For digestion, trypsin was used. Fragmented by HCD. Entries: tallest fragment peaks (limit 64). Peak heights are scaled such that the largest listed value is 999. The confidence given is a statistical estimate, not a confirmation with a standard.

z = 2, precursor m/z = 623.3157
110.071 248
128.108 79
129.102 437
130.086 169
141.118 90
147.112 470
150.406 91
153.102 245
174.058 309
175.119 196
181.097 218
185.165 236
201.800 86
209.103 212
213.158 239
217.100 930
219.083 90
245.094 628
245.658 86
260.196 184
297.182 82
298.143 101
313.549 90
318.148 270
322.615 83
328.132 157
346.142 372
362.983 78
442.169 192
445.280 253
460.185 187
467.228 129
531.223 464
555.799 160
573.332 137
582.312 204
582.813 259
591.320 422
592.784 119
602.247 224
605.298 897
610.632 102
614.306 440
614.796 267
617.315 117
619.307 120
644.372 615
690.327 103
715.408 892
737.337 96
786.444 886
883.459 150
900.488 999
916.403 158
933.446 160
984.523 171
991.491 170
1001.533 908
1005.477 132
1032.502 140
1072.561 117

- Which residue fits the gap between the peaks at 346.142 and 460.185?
  Peak-to-peak difference 114.043; matches asparagine (N), residue mass 114.043.

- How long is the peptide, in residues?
  Its length is 12 residues.

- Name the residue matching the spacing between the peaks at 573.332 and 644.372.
  They sit 71.040 apart, and that matches alanine (A) (residue mass 71.037).

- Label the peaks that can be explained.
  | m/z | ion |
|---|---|
| 147.112 | y1 |
| 260.196 | y2 |
| 445.280 | y4 |
| 573.332 | y5 |
| 644.372 | y6 |
| 715.408 | y7 |
| 786.444 | y8 |
| 900.488 | y9 |
| 1001.533 | y10 |
| 174.058 | b1 |
| 245.094 | b2 |
| 346.142 | b3 |
| 460.185 | b4 |
| 531.223 | b5 |
| 129.102 | y1-H2O |
| 130.086 | y1-NH3 |
| 883.459 | y9-NH3 |
| 328.132 | b3-H2O |
| 217.100 | a2 |
| 318.148 | a3 |
| 614.306 | prec-H2O++ |
| 614.796 | prec-NH3++ |

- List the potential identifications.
  1. [Acetyl]-MATNAAAQNAIK	high

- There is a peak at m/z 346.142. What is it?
  You are looking at b3 at m/z 346.142, which corresponds to the first 3 residues (MAT), charge 1+.

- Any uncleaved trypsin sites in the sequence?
  It has none.

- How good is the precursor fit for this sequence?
  The calculated value is m/z 623.3164, and the resulting error is -1.2 ppm.

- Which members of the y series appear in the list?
  y1, y2, y4, y5, y6, y7, y8, y9 and y10.